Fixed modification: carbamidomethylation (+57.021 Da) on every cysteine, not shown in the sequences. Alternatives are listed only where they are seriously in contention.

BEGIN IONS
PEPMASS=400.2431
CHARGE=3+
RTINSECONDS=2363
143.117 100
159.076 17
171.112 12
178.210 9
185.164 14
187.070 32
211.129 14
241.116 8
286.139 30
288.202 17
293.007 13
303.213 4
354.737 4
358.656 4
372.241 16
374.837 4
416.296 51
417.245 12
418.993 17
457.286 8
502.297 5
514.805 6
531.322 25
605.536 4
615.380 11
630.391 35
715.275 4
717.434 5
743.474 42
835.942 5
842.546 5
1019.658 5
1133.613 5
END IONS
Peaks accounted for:
303.213: y2 +RK
416.296: y3 +I
531.322: y4 +D
630.391: y5 +V
743.474: y6 +L
372.241: y6^2
842.546: y7 +V
514.805: y9^2 +DA
171.112: b2 +GI
286.139: b3 +D
143.117: a2
159.076: internal DA-CO
187.070: internal DA
Sequence: GIDAVLVDIRK (confidence 0.99)
Modified residues: none
Monoisotopic mass: 1197.7081 Da
Matched intensity: 69%
Cleavages seen: 8 of 10
Precursor neutral mass: 1197.707 Da
Order not fixed by the main ion series: G1-I2, R10-K11

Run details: Cleaved with trypsin. Note that the data were acquired on Orbitrap Fusion Lumos with HCD fragmentation.